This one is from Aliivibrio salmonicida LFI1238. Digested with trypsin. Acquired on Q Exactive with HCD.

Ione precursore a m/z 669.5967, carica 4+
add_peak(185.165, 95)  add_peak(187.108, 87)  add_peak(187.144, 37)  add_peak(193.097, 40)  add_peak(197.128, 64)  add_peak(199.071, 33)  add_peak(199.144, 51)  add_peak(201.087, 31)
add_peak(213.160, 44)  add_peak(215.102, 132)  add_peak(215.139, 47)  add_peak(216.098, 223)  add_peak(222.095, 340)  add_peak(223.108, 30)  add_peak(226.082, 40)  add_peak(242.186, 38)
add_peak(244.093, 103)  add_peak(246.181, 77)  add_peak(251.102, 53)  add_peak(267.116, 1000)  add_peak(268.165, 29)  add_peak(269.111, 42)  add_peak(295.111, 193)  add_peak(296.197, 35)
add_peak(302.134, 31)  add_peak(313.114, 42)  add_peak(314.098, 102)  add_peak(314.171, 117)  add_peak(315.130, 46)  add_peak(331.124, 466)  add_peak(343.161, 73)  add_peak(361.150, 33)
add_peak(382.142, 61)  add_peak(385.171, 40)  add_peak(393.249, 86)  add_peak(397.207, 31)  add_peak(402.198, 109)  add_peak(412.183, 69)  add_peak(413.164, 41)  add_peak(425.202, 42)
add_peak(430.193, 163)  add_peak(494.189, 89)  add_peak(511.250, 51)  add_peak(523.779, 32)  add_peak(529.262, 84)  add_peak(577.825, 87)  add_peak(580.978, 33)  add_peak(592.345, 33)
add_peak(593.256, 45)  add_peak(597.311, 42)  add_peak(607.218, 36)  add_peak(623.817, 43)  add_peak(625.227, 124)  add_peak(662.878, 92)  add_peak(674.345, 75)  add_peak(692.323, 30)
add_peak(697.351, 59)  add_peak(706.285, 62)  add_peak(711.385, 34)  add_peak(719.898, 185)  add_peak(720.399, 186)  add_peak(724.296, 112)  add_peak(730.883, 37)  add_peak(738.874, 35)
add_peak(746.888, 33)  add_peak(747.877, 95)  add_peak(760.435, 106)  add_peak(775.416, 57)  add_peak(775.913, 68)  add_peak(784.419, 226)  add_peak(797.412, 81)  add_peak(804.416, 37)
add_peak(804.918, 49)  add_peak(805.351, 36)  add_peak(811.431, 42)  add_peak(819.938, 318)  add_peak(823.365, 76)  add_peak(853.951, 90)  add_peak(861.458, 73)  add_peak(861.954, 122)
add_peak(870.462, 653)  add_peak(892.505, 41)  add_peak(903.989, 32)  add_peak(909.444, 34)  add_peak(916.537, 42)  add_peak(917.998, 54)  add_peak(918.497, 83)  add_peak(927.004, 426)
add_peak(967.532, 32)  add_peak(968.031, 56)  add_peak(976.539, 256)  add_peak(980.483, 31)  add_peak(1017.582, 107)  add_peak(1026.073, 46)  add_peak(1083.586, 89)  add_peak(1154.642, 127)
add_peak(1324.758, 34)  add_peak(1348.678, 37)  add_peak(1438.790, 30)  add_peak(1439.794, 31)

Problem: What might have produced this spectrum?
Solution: MYSQDVVITAENGLHTRPAAQFVK
ID confidence: 99%

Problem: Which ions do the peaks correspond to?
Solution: int VI-CO 185.17; int DV-CO 187.11; int IT-CO 187.14; y3^2 197.13; int VV 199.14; int AE 201.09; int VI 213.16; int DV 215.10; int IT 215.14; int SQ 216.10; int YS-CO 223.11; int QD 244.09; y2 246.18; int YS 251.10; a2 267.12; b2 295.11; int TAE 302.13; int SQD-H2O 313.11; int DVV 314.17; int AEN 315.13; int SQD 331.12; int QDV 343.16; b3 382.14; y3 393.25; int SQDV 430.19; int YSQD 494.19; y10^2 577.83; y5 592.35; b5-H2O 607.22; b5 625.23; y12^2 662.88; b6-H2O 706.29; y13-NH3^2 711.39; y13^2 719.90; y13^2 M+1 720.40; b6 724.30; y7 760.44; y14-H2O^2 775.42; y14-NH3^2 775.91; y14^2 784.42; b7-H2O 805.35; y15-NH3^2 811.43; y15^2 819.94; b7 823.37; y16-H2O^2 861.46; y16-NH3^2 861.95; y16^2 870.46; y8 916.54; y17-H2O^2 918.00; y17-NH3^2 918.50; y17^2 927.00; y18-H2O^2 967.53; y18-NH3^2 968.03; y18^2 976.54; y9 1017.58; y19^2 1026.07; y20^2 1083.59; y10 1154.64; y12 1324.76; y13 1438.79; y13 M+1 1439.79

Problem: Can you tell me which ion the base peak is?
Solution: The ion a2 accounts for m/z 267.116: the first 2 residues (MY), charge 1+, minus CO.

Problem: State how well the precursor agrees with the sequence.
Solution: theoretical_mz=669.5957; error=+1.5 ppm.

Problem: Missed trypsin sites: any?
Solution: Zero missed sites.

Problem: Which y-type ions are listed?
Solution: y2, y3, y5, y7, y8, y9, y10, y12, y13, y14, y15, y16, y17, y18, y19 and y20.